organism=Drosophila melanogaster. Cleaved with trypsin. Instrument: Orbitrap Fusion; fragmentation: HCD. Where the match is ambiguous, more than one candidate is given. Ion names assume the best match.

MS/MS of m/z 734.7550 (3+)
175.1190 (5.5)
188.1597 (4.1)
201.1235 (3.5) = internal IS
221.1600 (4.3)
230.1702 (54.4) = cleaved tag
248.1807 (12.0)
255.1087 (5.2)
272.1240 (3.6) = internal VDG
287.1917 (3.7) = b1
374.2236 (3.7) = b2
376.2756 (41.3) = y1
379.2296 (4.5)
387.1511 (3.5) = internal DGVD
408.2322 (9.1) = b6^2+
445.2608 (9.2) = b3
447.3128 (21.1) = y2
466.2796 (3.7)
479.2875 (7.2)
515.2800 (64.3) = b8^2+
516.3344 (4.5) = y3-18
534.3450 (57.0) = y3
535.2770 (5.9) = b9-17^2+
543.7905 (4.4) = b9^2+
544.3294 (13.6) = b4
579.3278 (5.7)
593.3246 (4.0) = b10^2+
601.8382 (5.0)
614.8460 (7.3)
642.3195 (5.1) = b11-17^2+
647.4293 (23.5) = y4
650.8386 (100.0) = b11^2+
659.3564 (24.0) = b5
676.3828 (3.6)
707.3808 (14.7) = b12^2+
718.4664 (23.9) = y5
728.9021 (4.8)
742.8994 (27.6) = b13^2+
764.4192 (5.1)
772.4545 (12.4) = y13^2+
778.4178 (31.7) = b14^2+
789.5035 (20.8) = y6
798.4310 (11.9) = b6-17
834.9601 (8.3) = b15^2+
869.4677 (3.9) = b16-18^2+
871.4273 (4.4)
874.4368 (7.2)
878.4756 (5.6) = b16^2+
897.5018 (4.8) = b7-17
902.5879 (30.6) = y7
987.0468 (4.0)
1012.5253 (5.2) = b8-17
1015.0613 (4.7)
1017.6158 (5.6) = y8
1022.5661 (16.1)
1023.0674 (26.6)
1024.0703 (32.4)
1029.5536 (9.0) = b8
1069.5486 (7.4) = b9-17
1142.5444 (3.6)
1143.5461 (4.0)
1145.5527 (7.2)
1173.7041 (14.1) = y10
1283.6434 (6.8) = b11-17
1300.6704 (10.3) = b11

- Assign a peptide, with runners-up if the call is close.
  [TMT6plex]-GSAVDRVDGVDIAAISAK[TMT6plex] (confident, 99%)

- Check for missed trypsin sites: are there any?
  1 (after R6).

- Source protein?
  LD40224p (Grx3, Q9VJZ6), residues 83 to 100.

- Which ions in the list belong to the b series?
  b1, b2, b3, b4, b5, b6, b8, b9, b10, b11, b12, b13, b14, b15 and b16.

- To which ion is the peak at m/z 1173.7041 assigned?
  m/z 1173.7041, ion y10, the last 10 residues (GVDIAAISAK), charge 1+.